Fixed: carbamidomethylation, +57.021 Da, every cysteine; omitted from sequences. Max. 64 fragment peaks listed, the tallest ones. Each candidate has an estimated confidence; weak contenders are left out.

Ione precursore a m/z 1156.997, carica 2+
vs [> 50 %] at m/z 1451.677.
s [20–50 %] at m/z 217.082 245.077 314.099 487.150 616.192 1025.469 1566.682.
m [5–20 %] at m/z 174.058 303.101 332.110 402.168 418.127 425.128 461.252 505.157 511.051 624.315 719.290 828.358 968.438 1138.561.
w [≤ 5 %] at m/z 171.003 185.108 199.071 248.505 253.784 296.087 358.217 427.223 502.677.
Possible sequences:
#1 (ac)-MEDSELDPSELGTQDYWQK - high, 99%
PTMs: acetylation on the N-terminus | Explained intensity: 82% | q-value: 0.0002 | Protein's organism: Trichoplusia ni | Precursor neutral mass: 2311.979 Da | Residues whose order the peaks leave open: E5-D7, P8-E10, T13-D15, W17-K19
Identified fragments:
  174.06 b1
  199.07 internal-SE-H2O
  217.08 internal-SE
  245.08 internal-ED
  303.10 b2
  314.10 internal-EDS-H2O
  332.11 internal-EDS
  418.13 b3
  461.25 y3
  487.15 b4-H2O
  505.16 b4
  616.19 b5-H2O
  624.32 y4
  968.44 y7
  1025.47 y8
  1138.56 y9
  1451.68 y12

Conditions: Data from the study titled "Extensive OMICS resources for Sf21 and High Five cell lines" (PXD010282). The study's record names Spodoptera frugiperda and Trichoplusia ni. Experimental condition: strain: High Five; material: cells; extract: tryptic peptides, high pH reversed-phase prefractionated; method: MaxQuant Andromeda peak list, HCD FTMS. The digesting enzyme was trypsin. Fragment peaks have been charge-reduced to 1+ wherever their charge could be determined.